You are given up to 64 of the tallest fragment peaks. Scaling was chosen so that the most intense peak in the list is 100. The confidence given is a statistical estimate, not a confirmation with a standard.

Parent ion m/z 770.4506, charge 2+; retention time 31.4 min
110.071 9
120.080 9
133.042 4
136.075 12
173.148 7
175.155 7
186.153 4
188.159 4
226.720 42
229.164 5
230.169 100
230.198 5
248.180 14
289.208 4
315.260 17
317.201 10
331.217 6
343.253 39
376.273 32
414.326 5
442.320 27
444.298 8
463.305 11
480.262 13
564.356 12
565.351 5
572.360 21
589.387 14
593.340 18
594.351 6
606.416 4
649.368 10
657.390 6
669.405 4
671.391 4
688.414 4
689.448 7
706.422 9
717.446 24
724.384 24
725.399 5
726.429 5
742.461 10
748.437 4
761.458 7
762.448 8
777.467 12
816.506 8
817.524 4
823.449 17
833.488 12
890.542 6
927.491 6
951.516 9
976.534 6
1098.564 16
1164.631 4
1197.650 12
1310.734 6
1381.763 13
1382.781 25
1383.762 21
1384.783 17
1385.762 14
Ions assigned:
y1	376.273
y2	463.305
y3	564.356
y4	724.384
y5	823.449
y6	951.516
y7	1098.564
y8	1197.650
b1	343.253
b2	442.320
b3	589.387
b4	717.446
b5	816.506
b6	976.534
b8	1164.631
a1	315.260
a2	414.326
a4	689.448
immonium F	120.080
immonium C(cam)	133.042
whole tag	230.169
y3+i	565.351
y4+i	725.399
Shortlist:
1) (tmt)-LVFQVC(cam)TSK(tmt): 0.99
PTMs: a TMT 6/10/11-plex tag on the N-terminus, carbamidomethylation on C6 and a TMT 6/10/11-plex tag on K9; Chemical formula: C64[13C]8H120N14[15N]2O18S; Error: -1.9 ppm; Cleavages seen: 8 of 8; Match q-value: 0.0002; Order not shown by the fragments: none
Further peaks fit a co-eluting peptide: (tmt)-SYLIAISGEK(tmt), charge 2, m/z 769.96; its peaks: b2 480.262, b3 593.340, y4 649.368, b4 706.422, y5 762.448, b5 777.467, y6 833.488, b6 890.542

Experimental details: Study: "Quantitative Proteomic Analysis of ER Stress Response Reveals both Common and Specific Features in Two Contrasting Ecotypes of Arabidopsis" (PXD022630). The analysed material came from Arabidopsis thaliana. Sample conditions: material: whole seedlings. Proteins were cut into peptides with trypsin. Precursors were fragmented using HCD; instrument: Q Exactive.